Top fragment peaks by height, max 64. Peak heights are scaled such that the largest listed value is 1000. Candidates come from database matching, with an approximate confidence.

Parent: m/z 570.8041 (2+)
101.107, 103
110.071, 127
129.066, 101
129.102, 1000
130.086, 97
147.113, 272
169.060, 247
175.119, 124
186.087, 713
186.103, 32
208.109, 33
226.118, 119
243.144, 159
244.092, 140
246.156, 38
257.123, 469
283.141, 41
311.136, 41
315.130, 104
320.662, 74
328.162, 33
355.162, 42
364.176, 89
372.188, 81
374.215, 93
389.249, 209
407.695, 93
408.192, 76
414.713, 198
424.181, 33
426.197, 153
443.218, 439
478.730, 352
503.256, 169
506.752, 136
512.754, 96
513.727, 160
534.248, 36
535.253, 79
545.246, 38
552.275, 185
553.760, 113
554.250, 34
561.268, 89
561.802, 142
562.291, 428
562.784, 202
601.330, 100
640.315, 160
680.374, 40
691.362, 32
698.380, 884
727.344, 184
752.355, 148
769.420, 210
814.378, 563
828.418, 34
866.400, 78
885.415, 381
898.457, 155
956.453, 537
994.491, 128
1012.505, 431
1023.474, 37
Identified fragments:
147.11: y1 +K
389.25: y3 +NK
601.33: y5 +PD
698.38: y6 +P
769.42: y7 +A
898.46: y8 +E
1012.51: y9 +N
506.75: y9(2+)
243.14: b2 +KN
372.19: b3 +E
443.22: b4 +A
752.36: b7 +PPD
866.40: b8 +N
994.49: b9 +K
129.10: y1-18
130.09: y1-17
680.37: y6-18
226.12: b2-17
355.16: b3-17
426.20: b4-17
101.11: a1
561.80: p-18(2+)
562.29: p-17(2+)
315.13: internal-NEA
424.18: internal-PPDN
552.28: internal-PPDNK
Proposed peptide: KNEAPPDNKK
Reliability: 0.99
Modifications: none
Molecular formula: C48H81N15O17
Intensity explained: 49%
Protein's organism: Homo sapiens
Probable co-eluting peptide: GQAASSHEQAR (2+), giving y1 175.12, b2 186.09, y2 246.16, b3 257.12, b4 328.16, y3 374.22, y4 503.26, y5 640.32, y6 727.34, y7 814.38, y8 885.42, y9 956.45

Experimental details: The specimen is from Homo sapiens. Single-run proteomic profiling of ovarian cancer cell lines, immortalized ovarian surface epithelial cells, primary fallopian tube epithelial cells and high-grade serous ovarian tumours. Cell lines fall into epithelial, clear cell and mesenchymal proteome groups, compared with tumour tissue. Sample conditions: material: primary fallopian tube epithelial cells. The enzyme used for digestion was trypsin. The experiment used HCD for fragmentation.